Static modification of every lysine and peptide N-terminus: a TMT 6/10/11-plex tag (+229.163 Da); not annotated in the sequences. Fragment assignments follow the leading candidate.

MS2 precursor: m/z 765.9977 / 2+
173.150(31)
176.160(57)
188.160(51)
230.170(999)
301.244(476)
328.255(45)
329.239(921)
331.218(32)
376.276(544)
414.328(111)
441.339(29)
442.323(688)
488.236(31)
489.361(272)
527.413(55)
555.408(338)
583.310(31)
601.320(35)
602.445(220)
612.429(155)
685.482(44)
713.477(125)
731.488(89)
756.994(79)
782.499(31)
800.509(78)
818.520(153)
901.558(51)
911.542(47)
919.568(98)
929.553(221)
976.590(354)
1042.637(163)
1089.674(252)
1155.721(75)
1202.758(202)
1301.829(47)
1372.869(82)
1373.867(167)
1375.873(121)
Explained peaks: 376.276 y1; 489.361 y2; 602.445 y3; 731.488 y4; 818.520 y5; 919.568 y6; 976.590 y7; 1089.674 y8; 1202.758 y9; 329.239 b1; 442.323 b2; 555.408 b3; 612.429 b4; 713.477 b5; 800.509 b6; 929.553 b7; 1042.637 b8; 1155.721 b9; 901.558 y6-H2O; 782.499 b6-H2O; 911.542 b7-H2O; 301.244 a1; 414.328 a2; 527.413 a3; 685.482 a5; 756.994 precursor-H2O^2; 230.170 tag ion
Peptide: VILGTSELLK (confidence 0.99)
PTMs: only the fixed ones
Formula: C65[13C]8H129N13[15N]2O19
Precursor error: +0.7 ppm
Explained intensity: 90%
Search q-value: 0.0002
Stretches of unproven order: none

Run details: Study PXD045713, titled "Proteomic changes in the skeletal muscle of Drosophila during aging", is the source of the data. This one is from Drosophila melanogaster. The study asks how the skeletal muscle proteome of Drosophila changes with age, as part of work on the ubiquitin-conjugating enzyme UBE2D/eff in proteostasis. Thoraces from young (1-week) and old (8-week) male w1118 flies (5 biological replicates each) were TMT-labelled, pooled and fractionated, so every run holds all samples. Conditions of this sample: run type: fraction series; strain: w1118; material: thorax (skeletal muscle), male; mixed conditions: age 1 week and 8 weeks; fraction: 11. The protease here was trypsin. The measurements used Orbitrap Fusion as the mass spectrometer and HCD for fragmentation.